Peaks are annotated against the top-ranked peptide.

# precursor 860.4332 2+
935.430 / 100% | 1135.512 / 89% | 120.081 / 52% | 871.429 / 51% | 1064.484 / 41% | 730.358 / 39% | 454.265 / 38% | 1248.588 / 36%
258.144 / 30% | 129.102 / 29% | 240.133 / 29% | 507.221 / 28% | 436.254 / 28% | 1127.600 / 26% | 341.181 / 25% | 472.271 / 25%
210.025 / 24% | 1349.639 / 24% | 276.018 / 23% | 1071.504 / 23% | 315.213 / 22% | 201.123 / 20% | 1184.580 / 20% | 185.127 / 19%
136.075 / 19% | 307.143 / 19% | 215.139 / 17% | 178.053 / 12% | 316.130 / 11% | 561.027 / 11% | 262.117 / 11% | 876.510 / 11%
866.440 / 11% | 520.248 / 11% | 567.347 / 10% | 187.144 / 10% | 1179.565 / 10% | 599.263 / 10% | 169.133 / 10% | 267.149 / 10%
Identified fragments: y1-H2O (129.10), IA internal (185.13), LT-CO internal (187.14), SL internal (201.12), LT internal (215.14), b3-H2O (240.13), b3 (258.14), y2 (307.14), PAM(ox) internal (316.13), b5-H2O (454.27), b5 (472.27), y4 (507.22), b6-H2O (567.35), y8-CH4SO (871.43), y8 (935.43), y9 (1064.48), y10-CH4SO (1071.50), y10 (1135.51), y11 (1248.59), y12 (1349.64)
Top candidate: LGSLTIAEPAM(ox)IAEC(cam)K 99%
PTMs: oxidation on M11 and carbamidomethylation on C15 | Calculated mass: 1718.8583 Da | Mass error: -3.7 ppm | Intensity explained: 63% | Protein match: Platelet-derived growth factor subunit B (PDGFB, P01127) | Location: 83-98 | Order taken from the database: L1-S3, P9-I12, A13-E14, C15-K16

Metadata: In terms of species, the sample is from Homo sapiens. Sample details: material: UPS1 protein standard spike-in; dose: 600 fmol UPS1; method: Q Exactive shotgun LC-MS/MS. For these spectra the fragmentation method was HCD.